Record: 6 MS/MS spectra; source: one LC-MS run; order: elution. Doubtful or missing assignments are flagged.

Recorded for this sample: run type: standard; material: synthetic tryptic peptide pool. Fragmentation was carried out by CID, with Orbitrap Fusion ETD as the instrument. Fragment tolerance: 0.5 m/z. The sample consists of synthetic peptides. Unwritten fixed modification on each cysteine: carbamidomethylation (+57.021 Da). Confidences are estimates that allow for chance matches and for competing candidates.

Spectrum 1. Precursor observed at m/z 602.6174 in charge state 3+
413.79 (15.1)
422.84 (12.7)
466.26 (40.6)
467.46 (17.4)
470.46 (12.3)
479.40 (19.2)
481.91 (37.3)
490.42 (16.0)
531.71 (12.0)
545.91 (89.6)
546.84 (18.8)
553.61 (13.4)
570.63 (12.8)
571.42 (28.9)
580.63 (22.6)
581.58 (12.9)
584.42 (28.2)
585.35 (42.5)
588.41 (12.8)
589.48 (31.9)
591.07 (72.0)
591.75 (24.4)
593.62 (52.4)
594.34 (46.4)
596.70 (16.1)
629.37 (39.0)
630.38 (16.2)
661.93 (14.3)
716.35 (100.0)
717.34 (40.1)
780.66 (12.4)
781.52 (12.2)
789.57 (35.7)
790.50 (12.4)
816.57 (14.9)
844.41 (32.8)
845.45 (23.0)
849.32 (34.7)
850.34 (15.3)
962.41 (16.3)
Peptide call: VEKEEAM(diox)IQSYYQR
Match confidence: probable
Modified residues: dioxidation on M7
Matched intensity: 54%
Matched peaks: 466.26 is y3 +YQR, 629.37 is y4 +Y, 716.35 is y5 +S, 844.41 is y6 +Q, 422.84 is y6 2+, 479.40 is y7 2+ +I, 789.57 is y12 2+, 849.32 is b7, 962.41 is b8 +I, 481.91 is b8 2+, 545.91 is b9 2+ +Q, 589.48 is b10 2+ +S, 816.57 is b13 2+ +YYQ, 661.93 is b11-H2O 2+, 630.38 is y4 iso1, 717.34 is y5 iso1, 845.45 is y6 iso1, 850.34 is b7 iso1

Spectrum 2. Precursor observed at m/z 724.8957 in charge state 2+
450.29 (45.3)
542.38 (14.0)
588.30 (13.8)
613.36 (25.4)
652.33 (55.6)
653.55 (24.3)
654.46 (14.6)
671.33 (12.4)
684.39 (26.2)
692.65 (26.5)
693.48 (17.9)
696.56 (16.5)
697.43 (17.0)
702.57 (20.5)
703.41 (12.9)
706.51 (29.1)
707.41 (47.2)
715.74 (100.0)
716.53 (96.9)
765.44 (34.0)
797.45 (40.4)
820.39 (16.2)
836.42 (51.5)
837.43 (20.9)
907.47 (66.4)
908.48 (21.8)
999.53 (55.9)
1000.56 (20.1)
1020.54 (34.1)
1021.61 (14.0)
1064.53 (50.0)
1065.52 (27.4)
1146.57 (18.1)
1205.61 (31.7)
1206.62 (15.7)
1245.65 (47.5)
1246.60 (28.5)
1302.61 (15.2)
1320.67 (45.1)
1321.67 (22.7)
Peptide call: KN(deam)GQLAAISDFVGK
Match confidence: probable
Modified residues: deamidation on N2
Matched intensity: 66%
Matched peaks: 450.29 is y4, 652.33 is y6 +SD, 765.44 is y7 +I, 836.42 is y8 +A, 907.47 is y9 +A, 1020.54 is y10 +L, 1205.61 is y12 +GQ, 1320.67 is y13 +N(deam), 542.38 is b5, 613.36 is b6 +A, 684.39 is b7 +A, 797.45 is b8 +I, 999.53 is b10 +SD, 1146.57 is b11 +F, 1245.65 is b12 +V, 1302.61 is b13 +G, 715.74 is precursor-H2O 2+, 837.43 is y8 iso1, 908.48 is y9 iso1, 1000.56 is b10 iso1, 1021.61 is y10 iso1, 1206.62 is y12 iso1, 1246.60 is b12 iso1, 1321.67 is y13 iso1

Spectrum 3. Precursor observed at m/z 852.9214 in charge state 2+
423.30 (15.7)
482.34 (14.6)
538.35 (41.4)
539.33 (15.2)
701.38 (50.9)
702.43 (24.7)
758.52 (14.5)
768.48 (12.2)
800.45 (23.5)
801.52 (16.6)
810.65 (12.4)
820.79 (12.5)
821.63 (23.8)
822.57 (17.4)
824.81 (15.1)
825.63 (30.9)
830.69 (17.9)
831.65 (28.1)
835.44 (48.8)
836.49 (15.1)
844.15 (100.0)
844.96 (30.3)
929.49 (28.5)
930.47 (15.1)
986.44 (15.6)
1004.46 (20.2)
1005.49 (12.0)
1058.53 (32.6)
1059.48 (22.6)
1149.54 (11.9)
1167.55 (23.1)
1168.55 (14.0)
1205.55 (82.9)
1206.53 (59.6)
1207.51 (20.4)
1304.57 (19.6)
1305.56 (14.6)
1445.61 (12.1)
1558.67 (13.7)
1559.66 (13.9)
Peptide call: LGTEVFEEVYN(deam)YLK
Match confidence: secure
Modified residues: deamidation on N11
Matched intensity: 69%
Matched peaks: 423.30 is y3 +YLK, 538.35 is y4 +N(deam), 701.38 is y5 +Y, 800.45 is y6 +V, 929.49 is y7 +E, 1058.53 is y8 +E, 1205.55 is y9 +F, 1304.57 is y10 +V, 1004.46 is b9, 1167.55 is b10 +Y, 1445.61 is b12 +N(deam)Y, 1558.67 is b13 +L, 482.34 is b5-H2O, 986.44 is b9-H2O, 1149.54 is b10-H2O, 844.15 is precursor-H2O 2+, 539.33 is y4 iso1, 702.43 is y5 iso1, 930.47 is y7 iso1, 1005.49 is b9 iso1, 1059.48 is y8 iso1, 1168.55 is b10 iso1, 1206.53 is y9 iso1, 1305.56 is y10 iso1, 1559.66 is b13 iso1

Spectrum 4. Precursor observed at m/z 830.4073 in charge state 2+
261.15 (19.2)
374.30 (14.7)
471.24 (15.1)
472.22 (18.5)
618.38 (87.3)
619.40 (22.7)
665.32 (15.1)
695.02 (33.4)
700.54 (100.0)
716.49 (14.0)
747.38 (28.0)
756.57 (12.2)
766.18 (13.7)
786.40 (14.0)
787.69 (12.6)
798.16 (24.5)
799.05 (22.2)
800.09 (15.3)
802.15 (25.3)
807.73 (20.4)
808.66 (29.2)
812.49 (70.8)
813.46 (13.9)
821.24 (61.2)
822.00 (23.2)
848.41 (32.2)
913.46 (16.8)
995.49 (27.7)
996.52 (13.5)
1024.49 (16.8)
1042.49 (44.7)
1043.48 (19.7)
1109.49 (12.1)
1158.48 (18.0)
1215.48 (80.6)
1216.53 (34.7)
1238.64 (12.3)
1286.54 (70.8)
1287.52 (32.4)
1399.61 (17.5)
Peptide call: FLIAGM(diox)FTEPTSWK
Match confidence: probable
Modified residues: dioxidation on M6
Matched intensity: 73%
Matched peaks: 618.38 is y5, 747.38 is y6 +E, 848.41 is y7 +T, 995.49 is y8 +F, 1158.48 is y9 +M(diox), 1215.48 is y10 +G, 1286.54 is y11 +A, 1399.61 is y12 +I, 700.54 is y12 2+, 261.15 is b2 +FL, 374.30 is b3 +I, 665.32 is b6 +AGM(diox), 812.49 is b7 +F, 913.46 is b8 +T, 1042.49 is b9 +E, 1024.49 is b9-H2O, 821.24 is precursor-H2O 2+, 619.40 is y5 iso1, 813.46 is b7 iso1, 996.52 is y8 iso1, 1043.48 is b9 iso1, 1216.53 is y10 iso1, 1287.52 is y11 iso1

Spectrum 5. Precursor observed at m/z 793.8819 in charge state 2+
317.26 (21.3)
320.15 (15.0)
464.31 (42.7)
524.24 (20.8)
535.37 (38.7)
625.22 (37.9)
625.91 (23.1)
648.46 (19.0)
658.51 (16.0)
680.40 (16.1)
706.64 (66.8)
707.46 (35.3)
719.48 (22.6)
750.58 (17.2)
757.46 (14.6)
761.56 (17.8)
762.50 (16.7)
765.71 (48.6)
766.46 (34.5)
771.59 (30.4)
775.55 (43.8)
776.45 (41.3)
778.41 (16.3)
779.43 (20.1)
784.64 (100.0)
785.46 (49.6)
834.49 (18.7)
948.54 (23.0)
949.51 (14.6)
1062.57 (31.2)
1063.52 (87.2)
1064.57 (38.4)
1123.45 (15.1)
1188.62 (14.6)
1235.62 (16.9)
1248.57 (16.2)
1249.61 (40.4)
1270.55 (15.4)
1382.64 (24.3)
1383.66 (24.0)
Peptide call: SSYWNN(deam)DALAFLGK
Match confidence: favoured
Alternative assignments: SSYWN(deam)NDALAFLGK (outside chance)
The site of the modification is ambiguous.
Matched peaks (first sequence): 317.26 is y3 +LGK, 464.31 is y4 +F, 535.37 is y5 +A, 648.46 is y6 +L, 719.48 is y7 +A, 834.49 is y8 +D, 949.51 is y9 +N(deam), 1063.52 is y10 +N, 1249.61 is y11 +W, 625.22 is y11 2+, 750.58 is y13 2+ +SY, 524.24 is b4, 1123.45 is b10, 1270.55 is b11 +F, 1383.66 is b12 +L, 320.15 is b3-H2O, 784.64 is precursor-H2O 2+, 1064.57 is y10 iso1

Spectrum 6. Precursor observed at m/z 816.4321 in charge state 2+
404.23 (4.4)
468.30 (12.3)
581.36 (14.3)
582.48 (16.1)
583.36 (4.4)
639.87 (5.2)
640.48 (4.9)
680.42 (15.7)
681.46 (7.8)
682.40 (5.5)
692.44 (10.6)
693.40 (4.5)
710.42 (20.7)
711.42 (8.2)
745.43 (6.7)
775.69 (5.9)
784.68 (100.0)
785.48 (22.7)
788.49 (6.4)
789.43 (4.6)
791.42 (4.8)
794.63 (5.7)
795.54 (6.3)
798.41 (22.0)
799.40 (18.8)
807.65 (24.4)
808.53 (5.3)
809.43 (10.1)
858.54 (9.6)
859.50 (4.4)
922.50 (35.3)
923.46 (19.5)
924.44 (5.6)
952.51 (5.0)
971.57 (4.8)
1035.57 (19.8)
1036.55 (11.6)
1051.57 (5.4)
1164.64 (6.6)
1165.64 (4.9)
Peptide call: E(-h2o)IEDKILEVLSM(ox)SK
Match confidence: uncertain
Alternative assignments: EIE(-h2o)DKILEVLSM(ox)SK (uncertain); EIED(-h2o)KILEVLSM(ox)SK (outside chance)
The site of the modification is ambiguous.
Matched peaks (first sequence): 468.30 is y4, 581.36 is y5 +L, 680.42 is y6 +V, 809.43 is y7 +E, 922.50 is y8 +L, 1035.57 is y9 +I, 582.48 is y10 2+ +K, 639.87 is y11 2+ +D, 710.42 is b6, 952.51 is b8 +LE, 1051.57 is b9 +V, 1164.64 is b10 +L, 791.42 is y7-H2O, 692.44 is b6-H2O, 795.54 is a7, 807.65 is precursor-H2O 2+, 681.46 is y6 iso1, 711.42 is b6 iso1, 923.46 is y8 iso1, 1036.55 is y9 iso1, 1165.64 is b10 iso1